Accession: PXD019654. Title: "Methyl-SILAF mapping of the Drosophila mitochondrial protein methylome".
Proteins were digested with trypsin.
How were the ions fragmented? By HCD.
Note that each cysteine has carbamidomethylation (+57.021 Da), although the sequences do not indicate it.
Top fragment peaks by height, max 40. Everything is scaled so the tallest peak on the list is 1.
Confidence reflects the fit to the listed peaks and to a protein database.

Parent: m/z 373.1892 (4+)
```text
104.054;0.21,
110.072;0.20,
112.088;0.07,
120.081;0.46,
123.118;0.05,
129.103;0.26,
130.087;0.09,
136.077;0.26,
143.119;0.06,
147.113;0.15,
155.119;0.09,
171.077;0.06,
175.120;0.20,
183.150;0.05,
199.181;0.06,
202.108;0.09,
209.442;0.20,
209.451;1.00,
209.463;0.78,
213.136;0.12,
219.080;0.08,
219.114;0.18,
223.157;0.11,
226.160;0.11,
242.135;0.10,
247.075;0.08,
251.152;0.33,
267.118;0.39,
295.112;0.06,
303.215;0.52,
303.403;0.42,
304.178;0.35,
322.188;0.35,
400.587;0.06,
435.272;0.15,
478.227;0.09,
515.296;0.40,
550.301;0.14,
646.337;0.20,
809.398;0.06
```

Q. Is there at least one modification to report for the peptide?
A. No modifications to list.

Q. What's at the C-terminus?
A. Arginine (R)

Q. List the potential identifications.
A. HLALDMYMPDKR, probability 0.99

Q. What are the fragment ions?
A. 175.12: y1, 303.22: y2, 515.30: y4, 646.34: y5, 809.40: y6, 251.15: b2, 322.19: b3, 435.27: b4, 550.30: b5, 304.18: b3-H2O, 223.16: a2, 219.08: int(DM-CO), 247.08: int(DM), 267.12: int(MY-CO), 295.11: int(MY), 104.05: imm. M, 110.07: imm. H, 112.09: imm. R-NH3, 136.08: imm. Y

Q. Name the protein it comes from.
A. Large ribosomal subunit protein uL6 (RpL9, P50882), residues 40 to 51.

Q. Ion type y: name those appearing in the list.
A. y1, y2, y4, y5 and y6.